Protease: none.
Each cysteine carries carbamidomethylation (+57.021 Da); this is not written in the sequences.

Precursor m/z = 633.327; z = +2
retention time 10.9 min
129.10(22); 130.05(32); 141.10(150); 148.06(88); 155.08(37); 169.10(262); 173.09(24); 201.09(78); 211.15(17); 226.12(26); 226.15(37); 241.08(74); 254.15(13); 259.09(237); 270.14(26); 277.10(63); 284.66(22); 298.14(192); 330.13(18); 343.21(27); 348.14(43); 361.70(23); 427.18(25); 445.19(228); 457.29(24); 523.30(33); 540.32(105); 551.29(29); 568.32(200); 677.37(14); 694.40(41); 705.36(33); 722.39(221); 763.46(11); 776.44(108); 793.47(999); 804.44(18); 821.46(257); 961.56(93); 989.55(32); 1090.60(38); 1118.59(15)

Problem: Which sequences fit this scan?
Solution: RVSPQPGVPAEE
ID confidence: 0.99

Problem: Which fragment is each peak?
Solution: 130.05 -> y1-H2O | 148.06 -> y1 | 254.15 -> internal PGV | 259.09 -> y2-H2O | 277.10 -> y2 | 298.14 -> internal PAE | 330.13 -> y3-H2O | 343.21 -> b3 | 348.14 -> y3 | 361.70 -> b7++ | 427.18 -> y4-H2O | 445.19 -> y4 | 540.32 -> a5 | 568.32 -> b5 | 694.40 -> a7 | 705.36 -> b7-NH3 | 722.39 -> b7 | 793.47 -> a8 | 804.44 -> b8-NH3 | 821.46 -> b8 | 961.56 -> a10 | 989.55 -> b10 | 1090.60 -> a11 | 1118.59 -> b11

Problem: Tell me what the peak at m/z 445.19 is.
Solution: Peak at m/z 445.19, assigned y4: the last 4 residues (PAEE), charge 1+.

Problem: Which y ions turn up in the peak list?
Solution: y1, y2, y3 and y4.

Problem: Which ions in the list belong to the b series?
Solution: b3, b5, b7, b8, b10 and b11.

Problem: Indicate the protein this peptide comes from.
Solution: Ribulose bisphosphate carboxylase large chain (rbcL, P04991, Medicago sativa), residues 41 to 52; number of other genes with the same peptide: 8.